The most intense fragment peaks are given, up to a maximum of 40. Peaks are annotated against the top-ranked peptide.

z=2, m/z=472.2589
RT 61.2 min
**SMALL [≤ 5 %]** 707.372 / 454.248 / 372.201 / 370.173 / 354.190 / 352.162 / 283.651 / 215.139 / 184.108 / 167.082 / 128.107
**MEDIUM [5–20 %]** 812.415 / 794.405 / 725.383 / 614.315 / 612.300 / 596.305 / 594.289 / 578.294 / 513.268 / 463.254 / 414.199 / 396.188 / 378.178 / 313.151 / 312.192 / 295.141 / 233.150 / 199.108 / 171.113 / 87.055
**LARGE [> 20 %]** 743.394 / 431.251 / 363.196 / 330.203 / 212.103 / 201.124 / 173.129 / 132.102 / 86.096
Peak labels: 132.102 [y1], 233.150 [y2], 330.203 [y3], 431.251 [y4], 743.394 [y7], 201.124 [b2], 513.268 [b5], 614.315 [b6], 812.415 [b8], 215.139 [y2-H2O], 312.192 [y3-H2O], 725.383 [y7-H2O], 596.305 [b6-H2O], 794.405 [b8-H2O], 173.129 [a2], 463.254 [p-H2O 2+], 171.113 [internal TP-CO], 184.108 [internal PN-CO], 199.108 [internal TP], 212.103 [internal PN], 295.141 [internal PNT-H2O], 313.151 [internal PNT], 414.199 [internal PNTT], 612.300 [internal PNTTPT], 86.096 [imm(L/I)], 87.055 [imm(N)]
Call: SLPNTTPTI [firm]
Modifications: none
Theoretical neutral mass: 942.5022 Da
Cleavages seen: 5 of 8
Observed mass: 942.503 Da

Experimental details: Sample organism: Homo sapiens. Recorded for this sample: run type: fraction series; strain: SK-N-MC expressing HLA-A*02:01; material: cells; health: Ewing sarcoma; treatment: interferon gamma; dose: 100 IU/mL; time: 24 h; extract: HLA class I peptides (bb7.2 immunoprecipitation); fraction: 5. Enzyme field: none; sample not digested. Measured on Orbitrap Fusion (HCD).